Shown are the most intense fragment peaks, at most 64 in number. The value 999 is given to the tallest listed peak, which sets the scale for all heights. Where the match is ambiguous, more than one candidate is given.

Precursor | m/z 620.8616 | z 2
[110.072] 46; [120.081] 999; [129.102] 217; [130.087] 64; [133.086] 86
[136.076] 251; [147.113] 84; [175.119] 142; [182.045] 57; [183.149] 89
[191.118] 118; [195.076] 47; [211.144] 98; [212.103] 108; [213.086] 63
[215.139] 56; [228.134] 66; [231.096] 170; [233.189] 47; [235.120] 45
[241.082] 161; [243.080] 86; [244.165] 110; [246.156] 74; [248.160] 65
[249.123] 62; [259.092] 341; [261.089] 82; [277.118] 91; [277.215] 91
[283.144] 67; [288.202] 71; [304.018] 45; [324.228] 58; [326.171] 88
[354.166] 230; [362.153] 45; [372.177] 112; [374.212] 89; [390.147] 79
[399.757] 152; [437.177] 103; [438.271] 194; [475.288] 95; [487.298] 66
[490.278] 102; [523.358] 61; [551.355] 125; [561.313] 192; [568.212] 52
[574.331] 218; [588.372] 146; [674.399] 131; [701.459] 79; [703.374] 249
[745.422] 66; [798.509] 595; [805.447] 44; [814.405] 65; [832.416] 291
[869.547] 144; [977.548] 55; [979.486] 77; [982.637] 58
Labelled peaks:
m/z 147.113: y1
m/z 248.160: y2
m/z 475.288: y4
m/z 588.372: y5
m/z 701.459: y6
m/z 798.509: y7
m/z 399.757: y7++
m/z 869.547: y8
m/z 982.637: y9
m/z 259.092: b2
m/z 372.177: b3
m/z 129.102: y1-H2O
m/z 130.087: y1-NH3
m/z 241.082: b2-H2O
m/z 354.166: b3-H2O
m/z 231.096: a2
m/z 324.228: int PLL
m/z 438.271: int PLLN
m/z 551.355: int PLLNI
Proposed sequence: EELAPLLNITK [near certain, 99%]
PTMs: none
Mass error: +1.0 ppm
Matched intensity: 37%
Cleavages seen: 8 of 10
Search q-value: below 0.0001
Taxon: Helicobacter cinaedi
Precursor neutral mass: 1239.709 Da
Residues whose order the peaks leave open: N8-I9

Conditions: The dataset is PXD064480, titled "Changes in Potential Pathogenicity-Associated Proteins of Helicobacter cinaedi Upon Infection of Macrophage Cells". Organism of origin: Helicobacter cinaedi CCUG 18818 = ATCC BAA-847. Proteome of Helicobacter cinaedi strain BAA-847 was profiled under standard culture conditions and after 24 h infection of M1-type macrophages derived from donor blood, to find proteins linked to pathogenicity and foam cell formation. Sample details: strain: ATCC BAA-847. Proteolysis: trypsin. MS/MS acquired on Q Exactive HF.